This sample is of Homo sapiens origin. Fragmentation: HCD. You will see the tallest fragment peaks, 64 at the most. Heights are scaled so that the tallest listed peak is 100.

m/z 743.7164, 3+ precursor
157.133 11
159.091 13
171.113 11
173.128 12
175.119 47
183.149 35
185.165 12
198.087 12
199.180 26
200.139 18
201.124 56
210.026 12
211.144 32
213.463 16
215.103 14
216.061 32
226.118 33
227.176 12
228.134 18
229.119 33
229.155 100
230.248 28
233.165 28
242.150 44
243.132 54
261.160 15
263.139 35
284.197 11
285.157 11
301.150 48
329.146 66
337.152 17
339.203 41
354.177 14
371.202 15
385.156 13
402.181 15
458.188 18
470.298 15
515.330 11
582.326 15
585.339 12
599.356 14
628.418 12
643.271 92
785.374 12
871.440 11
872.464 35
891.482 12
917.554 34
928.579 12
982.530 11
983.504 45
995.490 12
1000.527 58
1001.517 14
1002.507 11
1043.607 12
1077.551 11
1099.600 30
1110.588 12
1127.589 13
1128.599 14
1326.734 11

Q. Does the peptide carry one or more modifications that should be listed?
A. Yes, record carbamylation on the N-terminus and carbamidomethylation on C13.

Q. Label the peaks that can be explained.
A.
211.144 → y2-H2O
216.061 → b2
229.155 → y2
301.150 → a3
329.146 → b3
371.202 → int. QNK
402.181 → int. QC[Carbamidomethyl]I
458.188 → b4
582.326 → y5-NH3
599.356 → y5
643.271 → b6
872.464 → y7
983.504 → y8-NH3
1000.527 → y8
1099.600 → y9
1326.734 → y11

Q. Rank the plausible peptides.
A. [Carbamyl]-GDLENAFLNLVQC[Carbamidomethyl]IQNKPL (99%)

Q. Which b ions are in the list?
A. b2, b3, b4 and b6.